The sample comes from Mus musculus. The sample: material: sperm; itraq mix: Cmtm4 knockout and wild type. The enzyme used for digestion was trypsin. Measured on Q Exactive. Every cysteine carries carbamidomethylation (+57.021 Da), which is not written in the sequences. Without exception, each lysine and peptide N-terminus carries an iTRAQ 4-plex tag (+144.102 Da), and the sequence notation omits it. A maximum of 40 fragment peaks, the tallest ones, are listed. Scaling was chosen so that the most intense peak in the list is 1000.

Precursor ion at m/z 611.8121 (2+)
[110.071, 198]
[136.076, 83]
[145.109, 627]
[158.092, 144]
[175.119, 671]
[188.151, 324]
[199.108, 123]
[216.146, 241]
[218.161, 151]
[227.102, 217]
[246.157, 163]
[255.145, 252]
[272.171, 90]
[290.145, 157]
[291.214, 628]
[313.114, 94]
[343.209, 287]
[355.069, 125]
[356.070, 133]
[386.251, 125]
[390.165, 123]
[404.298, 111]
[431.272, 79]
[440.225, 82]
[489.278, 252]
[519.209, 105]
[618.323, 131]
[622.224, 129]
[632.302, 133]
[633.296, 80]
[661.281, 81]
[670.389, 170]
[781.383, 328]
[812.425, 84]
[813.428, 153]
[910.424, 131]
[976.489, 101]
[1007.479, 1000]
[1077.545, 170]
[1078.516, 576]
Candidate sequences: {"APEYEAAATR": "99%"}
Modifications: only the fixed ones
Molecular formula: C50[13C]3H83N14[15N]O18
Precursor mass error: -1.2 ppm
Bonds covered: 6 of 9
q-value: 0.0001
Protein: Protein disulfide-isomerase A3 (Pdia3, P27773)
Protein's organism: Mus musculus
Termini: one end was not made by the enzyme
Order taken from the database: A6-T9
Ion assignments:
* 175.119 = y1
* 489.278 = y5
* 618.323 = y6
* 781.383 = y7
* 910.424 = y8
* 1007.479 = y9
* 216.146 = b1
* 158.092 = y1-NH3
* 188.151 = a1
* 390.165 = int(PEY)
* 519.209 = int(PEYE)
* 661.281 = int(PEYEAA)
* 136.076 = Y immonium
* 145.109 = tag ion